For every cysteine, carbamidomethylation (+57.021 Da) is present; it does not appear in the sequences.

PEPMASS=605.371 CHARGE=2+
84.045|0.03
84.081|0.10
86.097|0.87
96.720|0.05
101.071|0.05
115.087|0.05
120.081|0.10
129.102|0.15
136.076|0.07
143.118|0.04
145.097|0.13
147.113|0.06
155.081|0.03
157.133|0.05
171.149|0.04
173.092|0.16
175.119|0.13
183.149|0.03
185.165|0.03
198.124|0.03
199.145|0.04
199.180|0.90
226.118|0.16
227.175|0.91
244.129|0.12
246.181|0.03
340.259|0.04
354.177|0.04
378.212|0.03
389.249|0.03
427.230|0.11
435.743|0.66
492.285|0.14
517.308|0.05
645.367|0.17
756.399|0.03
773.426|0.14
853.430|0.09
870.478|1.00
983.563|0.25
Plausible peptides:
#1 LILPQQQTIR | very high
Mods: none; Molecular formula: C54H96N16O15; Calculated monoisotopic mass: 1208.7241 Da; Intensity explained: 81%; Cleavages seen: 7 of 9; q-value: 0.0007
Fragment matches: 84.045: Q-NH3 immonium; 86.097: L/I immonium; 101.071: Q immonium; 175.119: y1; 198.124: PQ-CO internal; 199.180: a2; 226.118: PQ internal; 227.175: b2; 340.259: b3; 354.177: PQQ internal; 378.212: y6-H2O++; 389.249: y3; 427.230: y7-NH3++; 435.743: y7++; 492.285: y8++; 517.308: y4; 645.367: y5; 756.399: y6-NH3; 773.426: y6; 870.478: y7; 983.563: y8

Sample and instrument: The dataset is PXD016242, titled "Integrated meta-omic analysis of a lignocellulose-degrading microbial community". Conditions of this sample: organism: SEM1b microbial consortium (Ruminiclostridium thermocellum, Coprothermobacter proteolyticus, Methanothermobacter thermautotrophicus and others); material: cells from culture; medium: spruce cellulose medium; time: 23 h. The sample was digested using trypsin. Recorded with HCD fragmentation (instrument: Q Exactive).